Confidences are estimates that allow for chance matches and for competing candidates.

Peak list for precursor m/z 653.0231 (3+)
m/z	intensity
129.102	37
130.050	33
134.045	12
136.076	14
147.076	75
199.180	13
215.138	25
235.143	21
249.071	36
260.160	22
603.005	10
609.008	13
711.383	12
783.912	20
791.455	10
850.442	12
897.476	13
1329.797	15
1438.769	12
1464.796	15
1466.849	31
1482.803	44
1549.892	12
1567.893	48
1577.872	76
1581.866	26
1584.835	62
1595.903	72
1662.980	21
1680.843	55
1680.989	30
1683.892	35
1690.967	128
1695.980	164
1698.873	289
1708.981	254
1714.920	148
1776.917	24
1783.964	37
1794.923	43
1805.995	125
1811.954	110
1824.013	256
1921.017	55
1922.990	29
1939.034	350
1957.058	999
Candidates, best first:
1. EIHAYRLSRKVEILDD	90%
Molecular formula: C86H141N25O27
Monoisotopic mass: 1956.0429 Da
Precursor error: +2.3 ppm
Explained intensity: 57%
Precursor neutral mass: 1956.047 Da
Fragment matches: prec at 1957.058, b15 at 1824.013, b14 at 1708.981, y14 at 1714.920, b14-H2O at 1690.967, b15-H2O at 1805.995, y13 at 1577.872, b13 at 1595.903, b12 at 1482.803, y2 at 249.071, a14 at 1680.989, a2 at 215.138, b12-H2O at 1464.796, Imm-Y at 136.076, y1 at 134.045

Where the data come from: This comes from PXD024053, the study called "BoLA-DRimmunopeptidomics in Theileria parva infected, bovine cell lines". Sample origin: Bos taurus. Digestion: none; peptides measured without protease treatment.